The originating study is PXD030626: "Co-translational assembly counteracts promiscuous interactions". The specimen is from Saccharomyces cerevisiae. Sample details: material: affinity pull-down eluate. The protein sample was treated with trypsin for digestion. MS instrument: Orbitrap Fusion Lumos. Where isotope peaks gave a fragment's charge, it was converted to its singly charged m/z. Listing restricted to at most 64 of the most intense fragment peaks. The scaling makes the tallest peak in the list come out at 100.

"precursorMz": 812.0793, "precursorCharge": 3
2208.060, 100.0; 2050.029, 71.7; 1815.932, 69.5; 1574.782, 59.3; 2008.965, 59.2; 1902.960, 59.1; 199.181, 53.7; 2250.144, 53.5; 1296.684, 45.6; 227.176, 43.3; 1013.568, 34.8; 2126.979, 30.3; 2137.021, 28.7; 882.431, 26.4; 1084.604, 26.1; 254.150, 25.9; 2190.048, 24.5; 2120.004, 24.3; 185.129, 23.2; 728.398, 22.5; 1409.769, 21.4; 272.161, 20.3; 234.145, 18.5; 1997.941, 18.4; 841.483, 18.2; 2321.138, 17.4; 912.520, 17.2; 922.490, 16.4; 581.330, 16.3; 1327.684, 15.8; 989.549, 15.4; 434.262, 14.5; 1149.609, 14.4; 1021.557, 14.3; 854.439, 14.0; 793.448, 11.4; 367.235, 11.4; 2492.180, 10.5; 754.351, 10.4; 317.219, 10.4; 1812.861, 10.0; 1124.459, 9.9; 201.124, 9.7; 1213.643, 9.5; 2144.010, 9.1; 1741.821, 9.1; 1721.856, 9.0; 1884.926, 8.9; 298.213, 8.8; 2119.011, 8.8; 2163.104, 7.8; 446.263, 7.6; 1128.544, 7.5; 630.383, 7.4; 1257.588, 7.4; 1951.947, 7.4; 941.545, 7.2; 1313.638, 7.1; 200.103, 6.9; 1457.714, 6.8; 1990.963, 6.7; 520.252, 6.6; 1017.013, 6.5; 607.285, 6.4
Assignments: 2208.060 [y20]; 2008.965 [y18]; 199.181 [a2]; 227.176 [b2]; 1013.568 [y9]; 2137.021 [y19]; 882.431 [b8]; 1084.604 [y10]; 2190.048 [y20-H2O]; 2120.004 [y19-NH3]; 185.129 [internal-LA]; 728.398 [y6]; 234.145 [y2]; 841.483 [y7]; 2321.138 [y21]; 912.520 [y8]; 581.330 [y5]; 1327.684 [y12]; 434.262 [y4]; 854.439 [a8]; 201.124 [internal-SI]; 1213.643 [y11]; 298.213 [b3]; 2119.011 [y19-H2O]; 1951.947 [y17]; 200.103 [internal-AQ]; 1990.963 [y18-H2O]
Assignment: LLAQGETFPQNEATALFFSISK, carrying a sodium ion in place of a proton (+21.982 Da) at an undetermined site (probable)
Source protein: Coatomer subunit gamma (SEC21, P32074)
Protein positions: 51-72
Precursor neutral mass: 2433.216 Da